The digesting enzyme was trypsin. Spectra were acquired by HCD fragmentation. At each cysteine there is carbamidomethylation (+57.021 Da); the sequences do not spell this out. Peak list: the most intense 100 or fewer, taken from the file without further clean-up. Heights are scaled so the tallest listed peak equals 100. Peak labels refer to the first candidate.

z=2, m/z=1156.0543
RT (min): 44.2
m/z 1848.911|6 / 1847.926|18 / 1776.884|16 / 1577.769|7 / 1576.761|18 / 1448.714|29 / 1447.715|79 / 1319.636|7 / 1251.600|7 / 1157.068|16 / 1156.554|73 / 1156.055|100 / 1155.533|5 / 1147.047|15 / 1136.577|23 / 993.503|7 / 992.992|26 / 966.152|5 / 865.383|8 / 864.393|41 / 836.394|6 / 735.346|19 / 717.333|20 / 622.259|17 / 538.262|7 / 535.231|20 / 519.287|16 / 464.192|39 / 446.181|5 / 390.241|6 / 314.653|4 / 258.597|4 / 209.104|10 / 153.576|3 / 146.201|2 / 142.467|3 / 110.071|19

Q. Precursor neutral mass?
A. That works out to 2310.094 Da: (m/z − 1.00728) × 2.

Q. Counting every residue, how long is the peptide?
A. 20 residues in total.

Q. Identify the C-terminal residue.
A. K, lysine.

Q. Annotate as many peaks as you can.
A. 390.241: y3; 519.287: y4; 1136.577: y10; 1251.600: y11; 1447.715: y13; 1576.761: y14; 1776.884: y16; 1847.926: y17; 992.992: y18²⁺; 464.192: b3; 535.231: b4; 622.259: b5; 735.346: b6; 864.393: b7; 446.181: b3-H2O; 717.333: b6-H2O; 836.394: a7; 1147.047: prec-H2O²⁺; 1156.055: prec²⁺; 209.104: internal-HA; 110.071: imm H; 1156.554: prec²⁺+i; 1448.714: y13+i; 1577.769: y14+i

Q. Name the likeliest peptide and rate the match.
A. YYHASLEPVDFVNAADESRK 0.99